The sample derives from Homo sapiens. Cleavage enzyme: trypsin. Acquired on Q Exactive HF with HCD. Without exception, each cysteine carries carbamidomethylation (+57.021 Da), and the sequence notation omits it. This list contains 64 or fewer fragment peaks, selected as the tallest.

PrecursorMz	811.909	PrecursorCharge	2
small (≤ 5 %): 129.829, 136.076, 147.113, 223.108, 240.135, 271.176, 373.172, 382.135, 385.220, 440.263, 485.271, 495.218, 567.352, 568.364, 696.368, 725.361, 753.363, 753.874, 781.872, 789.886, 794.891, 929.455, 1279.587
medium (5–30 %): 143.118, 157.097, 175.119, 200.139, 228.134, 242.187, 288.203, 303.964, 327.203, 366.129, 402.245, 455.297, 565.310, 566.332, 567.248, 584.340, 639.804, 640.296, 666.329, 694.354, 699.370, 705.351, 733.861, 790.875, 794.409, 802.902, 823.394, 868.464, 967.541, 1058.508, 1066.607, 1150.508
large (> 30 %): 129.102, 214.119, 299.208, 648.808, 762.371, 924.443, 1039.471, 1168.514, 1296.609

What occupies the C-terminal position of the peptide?
Arginine [R].

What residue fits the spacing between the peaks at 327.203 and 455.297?
The gap comes to 128.094. The residue that fits is lysine (K), residue mass 128.095.

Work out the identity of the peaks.
175.119  y1 +R
288.203  y2 +L
402.245  y3 +N
565.310  y4 +Y
694.354  y5 +E
823.394  y6 +E
924.443  y7 +T
1039.471  y8 +D
1168.514  y9 +E
1296.609  y10 +K
648.808  y10(2+)
705.351  y11(2+) +I
733.861  y12(2+) +G
762.371  y13(2+) +G
157.097  b2 +VG
214.119  b3 +G
327.203  b4 +I
455.297  b5 +K
584.340  b6 +E
699.370  b7 +D
929.455  b9 +TE
1058.508  b10 +E
271.176  y2-NH3
385.220  y3-NH3
1150.508  y9-H2O
1279.587  y10-NH3
639.804  y10-H2O(2+)
640.296  y10-NH3(2+)
753.363  y13-H2O(2+)
566.332  b6-H2O
129.102  a2
299.208  a4
802.902  prec-H2O(2+)
200.139  internal-NL-CO
228.134  internal-NL
242.187  internal-IK
373.172  internal-KED
136.076  Imm-Y

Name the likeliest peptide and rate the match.
VGGIKEDTEEYNLR
Conf.: 0.99